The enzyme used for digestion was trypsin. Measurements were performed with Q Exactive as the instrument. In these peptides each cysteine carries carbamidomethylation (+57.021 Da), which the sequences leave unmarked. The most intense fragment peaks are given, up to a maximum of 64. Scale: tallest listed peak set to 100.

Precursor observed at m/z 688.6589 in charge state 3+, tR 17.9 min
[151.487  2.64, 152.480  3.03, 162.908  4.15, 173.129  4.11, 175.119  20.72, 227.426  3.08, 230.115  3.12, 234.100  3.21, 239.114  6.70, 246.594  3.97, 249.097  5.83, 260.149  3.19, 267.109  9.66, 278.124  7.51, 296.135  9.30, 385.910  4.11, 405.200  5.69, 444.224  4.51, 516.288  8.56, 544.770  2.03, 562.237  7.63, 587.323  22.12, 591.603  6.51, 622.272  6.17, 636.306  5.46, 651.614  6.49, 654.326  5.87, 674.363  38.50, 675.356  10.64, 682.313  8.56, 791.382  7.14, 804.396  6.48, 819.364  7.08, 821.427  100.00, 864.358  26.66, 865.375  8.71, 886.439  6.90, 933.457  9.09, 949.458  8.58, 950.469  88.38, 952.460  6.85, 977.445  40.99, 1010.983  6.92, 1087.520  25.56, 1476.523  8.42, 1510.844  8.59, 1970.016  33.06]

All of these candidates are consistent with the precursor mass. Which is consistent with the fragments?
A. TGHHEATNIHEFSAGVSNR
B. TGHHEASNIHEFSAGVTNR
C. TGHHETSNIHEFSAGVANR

TGHHETSNIHEFSAGVANR, labeled C. Matches (b and y ions) = 3 for A, 3 for B and 12 for C.

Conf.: very high, 99%
Fragment matches: 175.119 -> y(1); 239.114 -> HE-CO internal; 249.097 -> HE-H2O internal; 267.109 -> HE internal; 278.124 -> b(3)-H2O; 296.135 -> b(3); 516.288 -> y(5); 562.237 -> b(5); 587.323 -> y(6); 622.272 -> b(11)++; 674.363 -> y(7); 804.396 -> y(8)-NH3; 821.427 -> y(8); 864.358 -> b(8); 950.469 -> y(9); 977.445 -> b(9); 1087.520 -> y(10)